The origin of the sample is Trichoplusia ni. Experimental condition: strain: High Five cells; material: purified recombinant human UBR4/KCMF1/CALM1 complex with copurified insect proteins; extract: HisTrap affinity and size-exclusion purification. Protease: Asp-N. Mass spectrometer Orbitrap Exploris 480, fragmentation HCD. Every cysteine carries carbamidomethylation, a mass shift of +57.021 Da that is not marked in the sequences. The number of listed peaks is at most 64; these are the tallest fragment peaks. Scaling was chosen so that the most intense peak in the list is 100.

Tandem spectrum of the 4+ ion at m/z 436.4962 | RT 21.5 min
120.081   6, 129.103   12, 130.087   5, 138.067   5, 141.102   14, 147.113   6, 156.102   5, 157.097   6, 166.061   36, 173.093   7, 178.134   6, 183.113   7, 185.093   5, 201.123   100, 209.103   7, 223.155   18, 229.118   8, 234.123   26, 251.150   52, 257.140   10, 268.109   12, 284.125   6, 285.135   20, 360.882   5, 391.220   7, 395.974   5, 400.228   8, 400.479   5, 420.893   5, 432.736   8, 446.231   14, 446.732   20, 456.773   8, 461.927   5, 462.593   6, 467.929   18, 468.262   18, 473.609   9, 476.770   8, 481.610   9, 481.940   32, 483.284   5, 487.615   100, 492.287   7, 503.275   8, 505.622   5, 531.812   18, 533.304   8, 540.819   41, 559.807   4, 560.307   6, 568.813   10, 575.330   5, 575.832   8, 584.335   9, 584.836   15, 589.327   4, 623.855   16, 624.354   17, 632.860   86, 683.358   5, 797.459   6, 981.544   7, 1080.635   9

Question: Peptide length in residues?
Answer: It has 15 residues.

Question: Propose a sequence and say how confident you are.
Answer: DLLHPSPASEKRKHK, confident, 99%

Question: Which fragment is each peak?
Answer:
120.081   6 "n/a", 129.103   12 "y1-H2O", 130.087   5 "y1-NH3", 138.067   5 "n/a", 141.102   14 "n/a", 147.113   6 "y1", 156.102   5 "n/a", 157.097   6 "n/a", 166.061   36 "n/a", 173.093   7 "n/a", 178.134   6 "n/a", 183.113   7 "n/a", 185.093   5 "n/a", 201.123   100 "a2", 209.103   7 "n/a", 223.155   18 "n/a", 229.118   8 "b2", 234.123   26 "n/a", 251.150   52 "n/a", 257.140   10 "n/a", 268.109   12 "n/a", 284.125   6 "n/a", 285.135   20 "n/a", 360.882   5 "y9+++", 391.220   7 "n/a", 395.974   5 "n/a", 400.228   8 "n/a", 400.479   5 "n/a", 420.893   5 "n/a", 432.736   8 "n/a", 446.231   14 "n/a", 446.732   20 "n/a", 456.773   8 "y7++", 461.927   5 "n/a", 462.593   6 "n/a", 467.929   18 "y12+++", 468.262   18 "y12+++ M+1", 473.609   9 "n/a", 476.770   8 "n/a", 481.610   9 "n/a", 481.940   32 "n/a", 483.284   5 "y8-H2O++", 487.615   100 "n/a", 492.287   7 "y8++", 503.275   8 "n/a", 505.622   5 "y13+++", 531.812   18 "y9-H2O++", 533.304   8 "n/a", 540.819   41 "y9++", 559.807   4 "n/a", 560.307   6 "n/a", 568.813   10 "n/a", 575.330   5 "y10-H2O++", 575.832   8 "y10-H2O++ M+1", 584.335   9 "y10++", 584.836   15 "n/a", 589.327   4 "n/a", 623.855   16 "y11-H2O++", 624.354   17 "y11-H2O++ M+1", 632.860   86 "y11++", 683.358   5 "n/a", 797.459   6 "n/a", 981.544   7 "n/a", 1080.635   9 "y9"

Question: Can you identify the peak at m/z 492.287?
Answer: Assignment for m/z 492.287: y8++, i.e. the last 8 residues (ASEKRKHK), charge 2+.

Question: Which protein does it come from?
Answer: 40S ribosomal protein S27 (LOC113499356, A0A7E5W4Q2), residues 6 to 20.

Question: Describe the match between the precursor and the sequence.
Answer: Calculated m/z 436.4970 implies an error of -1.8 ppm.